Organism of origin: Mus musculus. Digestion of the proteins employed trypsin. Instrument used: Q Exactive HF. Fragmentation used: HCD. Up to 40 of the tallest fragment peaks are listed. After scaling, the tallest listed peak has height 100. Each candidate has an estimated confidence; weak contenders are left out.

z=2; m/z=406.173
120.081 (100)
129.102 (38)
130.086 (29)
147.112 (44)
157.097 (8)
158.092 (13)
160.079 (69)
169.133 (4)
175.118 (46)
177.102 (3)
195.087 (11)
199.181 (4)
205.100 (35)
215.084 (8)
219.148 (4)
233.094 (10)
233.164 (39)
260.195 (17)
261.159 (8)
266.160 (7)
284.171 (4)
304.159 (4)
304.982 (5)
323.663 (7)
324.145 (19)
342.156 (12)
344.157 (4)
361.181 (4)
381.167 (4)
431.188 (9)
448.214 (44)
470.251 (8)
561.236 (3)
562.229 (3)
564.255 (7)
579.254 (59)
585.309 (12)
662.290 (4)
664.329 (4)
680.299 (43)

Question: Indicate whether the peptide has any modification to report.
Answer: No, nothing to report.

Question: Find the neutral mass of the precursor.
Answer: Using (m/z − 1.00728) × 2, the mass is 810.331 Da.

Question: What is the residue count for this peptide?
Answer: It contains 7 residues.

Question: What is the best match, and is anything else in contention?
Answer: MTMSGER, probability 99%

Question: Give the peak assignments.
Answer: y1 = 175.12, y2 = 304.16, y3 = 361.18, y4 = 448.21, y5 = 579.25, y6 = 680.30, b2 = 233.09, y1-NH3 = 158.09, y3-NH3 = 344.16, y4-NH3 = 431.19, y5-NH3 = 562.23, y6-H2O = 662.29, b2-H2O = 215.08, a2 = 205.10